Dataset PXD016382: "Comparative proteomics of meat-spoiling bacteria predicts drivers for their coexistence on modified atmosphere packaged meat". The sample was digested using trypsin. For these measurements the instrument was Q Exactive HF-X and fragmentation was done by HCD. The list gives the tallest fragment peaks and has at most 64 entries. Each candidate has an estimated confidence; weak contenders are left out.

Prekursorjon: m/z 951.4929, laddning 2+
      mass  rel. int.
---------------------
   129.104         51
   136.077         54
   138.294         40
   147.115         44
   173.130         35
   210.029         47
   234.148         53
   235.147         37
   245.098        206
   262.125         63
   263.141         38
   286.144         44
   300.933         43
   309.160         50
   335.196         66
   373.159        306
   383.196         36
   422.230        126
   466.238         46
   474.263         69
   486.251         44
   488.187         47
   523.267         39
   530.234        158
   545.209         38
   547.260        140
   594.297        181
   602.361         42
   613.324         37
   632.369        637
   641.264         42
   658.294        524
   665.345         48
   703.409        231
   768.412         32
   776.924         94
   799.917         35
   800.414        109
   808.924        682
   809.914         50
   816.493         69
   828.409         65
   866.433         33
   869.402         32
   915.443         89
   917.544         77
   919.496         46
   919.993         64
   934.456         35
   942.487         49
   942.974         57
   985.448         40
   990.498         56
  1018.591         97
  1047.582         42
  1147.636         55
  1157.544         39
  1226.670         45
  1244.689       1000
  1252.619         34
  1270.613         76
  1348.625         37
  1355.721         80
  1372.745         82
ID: LGDPM[Oxidation]QPETTLAPLSTSK
Match probability: 0.99
Intensity explained: 81%
Peak labels:
129.104  y1-H2O
147.115  y1
234.148  y2
245.098  internal PM[Oxidation]
286.144  b3
335.196  y3
373.159  internal PM[Oxidation]Q
383.196  b4
422.230  y4
466.238  b5-CH4SO
488.187  internal DPM[Oxidation]Q
530.234  b5
594.297  b6-CH4SO
613.324  internal PETTLA
632.369  y6
641.264  b6-NH3
658.294  b6
703.409  y7
776.924  y15-CH4SO++
799.917  y15-H2O++
800.414  y15-NH3++
808.924  y15++
816.493  y8
866.433  y16++
917.544  y9
919.496  prec-CH4SO++
919.993  prec-CH4SO++ M+1
942.487  prec-H2O++
942.974  prec-NH3++
985.448  b9
1018.591  y10
1147.636  y11
1226.670  y12-H2O
1244.689  y12
1270.613  b12
1355.721  y13-NH3
1372.745  y13